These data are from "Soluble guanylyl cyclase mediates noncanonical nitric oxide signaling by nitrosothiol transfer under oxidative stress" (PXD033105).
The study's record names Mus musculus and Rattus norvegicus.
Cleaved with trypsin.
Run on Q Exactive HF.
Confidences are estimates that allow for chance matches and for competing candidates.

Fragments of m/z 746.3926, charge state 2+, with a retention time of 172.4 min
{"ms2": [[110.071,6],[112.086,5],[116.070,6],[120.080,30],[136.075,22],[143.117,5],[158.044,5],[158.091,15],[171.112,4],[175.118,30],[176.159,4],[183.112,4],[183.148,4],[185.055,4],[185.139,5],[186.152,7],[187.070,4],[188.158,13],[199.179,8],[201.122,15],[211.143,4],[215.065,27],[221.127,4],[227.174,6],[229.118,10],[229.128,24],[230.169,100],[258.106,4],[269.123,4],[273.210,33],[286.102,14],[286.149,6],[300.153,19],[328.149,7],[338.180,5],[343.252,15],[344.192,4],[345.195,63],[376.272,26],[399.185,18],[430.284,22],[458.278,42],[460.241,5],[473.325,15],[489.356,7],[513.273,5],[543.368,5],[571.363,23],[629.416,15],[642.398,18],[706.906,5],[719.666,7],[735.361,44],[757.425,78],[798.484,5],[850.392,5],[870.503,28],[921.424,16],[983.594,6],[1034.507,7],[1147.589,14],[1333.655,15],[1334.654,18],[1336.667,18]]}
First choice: (+229.16)-DLLADLIGC(+45.99)QR
Chance of being right: 0.99
Theoretical neutral mass: 1490.7788 Da
Error: -5.5 ppm
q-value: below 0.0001
Order not shown by the fragments: G8-Q10
Fragment assignments: whole tag (230.17), b5 (757.43), b1 (345.20), y6 (735.36), b2 (458.28), y1 (175.12), b6 (870.50), b3 (571.36), a2 (430.28), internal-LAD (300.15), b4 (642.40), y8 (921.42), y1-17 (158.09), internal-DL-28 (201.12), y10 (1147.59), internal-DL (229.12), internal-LL-28 (199.18), y9 (1034.51), b7 (983.59), y2-17 (286.15), internal-LL (227.17), imm. R-17 (112.09), internal-IG-28 (143.12), y7 (850.39), a3 (543.37), internal-AD (187.07), internal-IG (171.11)